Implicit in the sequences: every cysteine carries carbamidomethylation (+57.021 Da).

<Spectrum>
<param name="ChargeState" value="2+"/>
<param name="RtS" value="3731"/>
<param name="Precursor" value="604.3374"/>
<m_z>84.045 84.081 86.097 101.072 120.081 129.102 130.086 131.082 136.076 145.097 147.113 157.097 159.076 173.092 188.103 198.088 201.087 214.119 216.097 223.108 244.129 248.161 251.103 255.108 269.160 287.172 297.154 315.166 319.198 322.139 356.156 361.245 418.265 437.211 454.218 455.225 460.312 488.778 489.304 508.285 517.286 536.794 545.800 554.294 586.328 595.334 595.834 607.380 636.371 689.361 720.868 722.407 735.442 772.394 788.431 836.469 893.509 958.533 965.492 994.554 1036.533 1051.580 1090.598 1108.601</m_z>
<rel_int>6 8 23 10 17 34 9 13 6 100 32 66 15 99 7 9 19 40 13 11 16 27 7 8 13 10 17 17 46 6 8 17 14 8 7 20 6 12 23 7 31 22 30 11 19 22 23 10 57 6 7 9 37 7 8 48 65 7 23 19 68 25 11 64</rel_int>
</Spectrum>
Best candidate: VGGTGTVFAVATK 99%
Formula: C54H90N14O17
Calculated monoisotopic mass: 1206.6608 Da
Precursor error: -0.5 ppm
Matched intensity: 58%
Bond coverage: 11 of 12
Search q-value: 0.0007
Precursor neutral mass: 1206.660 Da
Assigned peaks: b2 at 157.097, y9 at 893.509, y12 at 1108.601, y6 at 636.371, y3 at 319.198, b3 at 214.119, y7 at 735.442, a2 at 129.102, y1 at 147.113, y11-H2O++ at 517.286, y12-H2O++ at 545.800, y2 at 248.161, y11 at 1051.580, precursor-H2O++ isotope at 595.834, y5 at 489.304, precursor-H2O++ at 595.334, b6-H2O at 455.225, y10 at 994.554, b4 at 315.166, imm F at 120.081, b4-H2O at 297.154, GT internal at 159.076, y4 at 418.265, GGT internal at 216.097, GT-CO internal at 131.082, y10-H2O++ at 488.778, y12-H2O at 1090.598, b7-H2O at 554.294, a4 at 287.172, y1-NH3 at 130.086, GGT-H2O internal at 198.088, imm K-NH3 at 84.081, b9-H2O at 772.394
Likely also present: TAAENDFVTLK (2+, m/z 604.81): b2 at 173.092, b3 at 244.129, y3 at 361.245, y4 at 460.312, y5 at 607.380, y6 at 722.407, y8 at 965.492, y9 at 1036.533

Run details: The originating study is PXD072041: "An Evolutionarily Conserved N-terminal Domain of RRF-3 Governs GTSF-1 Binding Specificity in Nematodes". Species listed for the study: Caenorhabditis briggsae and Pristionchus pacificus. The study tests whether the nematode GTSF-1 binds the RNA-dependent RNA polymerase RRF-3, rather than PIWI, across nematode species, and maps the binding domain. Immunoprecipitation with mass spectrometry of GTSF-1 from gravid adult lysates of C. briggsae and P. pacificus was compared with rabbit IgG control pull-downs or gtsf-1 deletion animals, with 4 biological replicates. The digest was prepared with trypsin. Recorded with HCD fragmentation (instrument: Q Exactive Plus).